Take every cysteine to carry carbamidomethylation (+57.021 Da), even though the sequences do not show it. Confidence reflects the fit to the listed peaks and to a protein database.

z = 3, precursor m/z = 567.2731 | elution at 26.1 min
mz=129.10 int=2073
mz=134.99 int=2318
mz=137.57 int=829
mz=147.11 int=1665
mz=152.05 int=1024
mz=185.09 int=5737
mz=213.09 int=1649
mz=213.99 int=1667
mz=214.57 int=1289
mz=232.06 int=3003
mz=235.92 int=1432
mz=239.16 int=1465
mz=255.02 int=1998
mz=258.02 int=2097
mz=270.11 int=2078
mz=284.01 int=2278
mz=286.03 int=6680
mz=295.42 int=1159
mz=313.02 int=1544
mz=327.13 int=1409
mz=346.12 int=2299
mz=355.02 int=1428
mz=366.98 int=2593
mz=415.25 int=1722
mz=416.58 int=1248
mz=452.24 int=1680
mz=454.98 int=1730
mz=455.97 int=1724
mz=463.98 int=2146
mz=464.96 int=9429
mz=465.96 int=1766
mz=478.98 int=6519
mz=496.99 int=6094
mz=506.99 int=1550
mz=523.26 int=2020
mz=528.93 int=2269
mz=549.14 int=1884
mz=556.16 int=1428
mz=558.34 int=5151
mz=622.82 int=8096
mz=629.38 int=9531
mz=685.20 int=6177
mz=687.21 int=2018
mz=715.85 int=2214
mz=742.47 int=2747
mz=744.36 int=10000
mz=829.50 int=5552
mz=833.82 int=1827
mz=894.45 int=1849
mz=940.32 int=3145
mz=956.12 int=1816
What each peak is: {"147.11": "y1+ +K", "558.34": "y5+", "629.38": "y6+ +A", "742.47": "y7+ +L", "829.50": "y8+ +S", "415.25": "y8++", "622.82": "y13++", "715.85": "y15++ +GE", "744.36": "y16++ +G", "528.93": "y17+++ +P", "213.09": "b2+ +DP", "270.11": "b3+ +G", "327.13": "b4+ +G", "129.10": "y1-H2O+", "185.09": "a2+"}
Ranking:
  DPGGEGGDGESLAARPSK 0.99
Monoisotopic mass: 1698.7809 Da
Bond coverage: 10 of 17
Species: Homo sapiens
Residues whose order the peaks leave open: G6-E10, A14-S17

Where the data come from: The material is from Homo sapiens. Protease used: trypsin. Fragmentation | HCD.